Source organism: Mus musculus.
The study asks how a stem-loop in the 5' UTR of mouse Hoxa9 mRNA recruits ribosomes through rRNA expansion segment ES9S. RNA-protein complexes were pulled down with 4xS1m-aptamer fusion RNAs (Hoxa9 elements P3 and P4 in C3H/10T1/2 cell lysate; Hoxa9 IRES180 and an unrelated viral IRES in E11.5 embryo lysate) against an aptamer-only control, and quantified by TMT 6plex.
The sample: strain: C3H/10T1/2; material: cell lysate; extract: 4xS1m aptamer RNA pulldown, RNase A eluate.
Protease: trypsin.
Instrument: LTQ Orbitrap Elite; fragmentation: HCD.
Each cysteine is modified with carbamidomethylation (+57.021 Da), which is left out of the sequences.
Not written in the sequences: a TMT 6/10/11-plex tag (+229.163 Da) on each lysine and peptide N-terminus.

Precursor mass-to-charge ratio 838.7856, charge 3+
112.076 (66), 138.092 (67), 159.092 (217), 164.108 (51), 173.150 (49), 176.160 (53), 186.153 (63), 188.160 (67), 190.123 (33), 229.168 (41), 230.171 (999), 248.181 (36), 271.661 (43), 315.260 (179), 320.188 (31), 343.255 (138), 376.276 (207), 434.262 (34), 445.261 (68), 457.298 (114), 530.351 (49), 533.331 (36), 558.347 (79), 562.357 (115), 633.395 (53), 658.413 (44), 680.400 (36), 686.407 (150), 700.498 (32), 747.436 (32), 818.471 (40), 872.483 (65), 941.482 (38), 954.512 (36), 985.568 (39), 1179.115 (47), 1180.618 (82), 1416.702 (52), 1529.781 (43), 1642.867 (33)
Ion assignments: 159.092 -> immonium W, 230.171 -> tag ion, 315.260 -> a1, 343.255 -> b1, 376.276 -> y1, 457.298 -> b2, 530.351 -> a3, 558.347 -> b3, 562.357 -> y2, 633.395 -> y3, 658.413 -> a4, 686.407 -> b4, 747.436 -> y4, 818.471 -> y5, 872.483 -> b5, 985.568 -> b6, 1416.702 -> y11, 1529.781 -> y12, 1642.867 -> y13
Sequence: INTQWLLTSGTTEANAWK plus a sodium ion in place of a proton (+21.982 Da), site not determined
P(correct): 0.90
Species: Streptomyces avidinii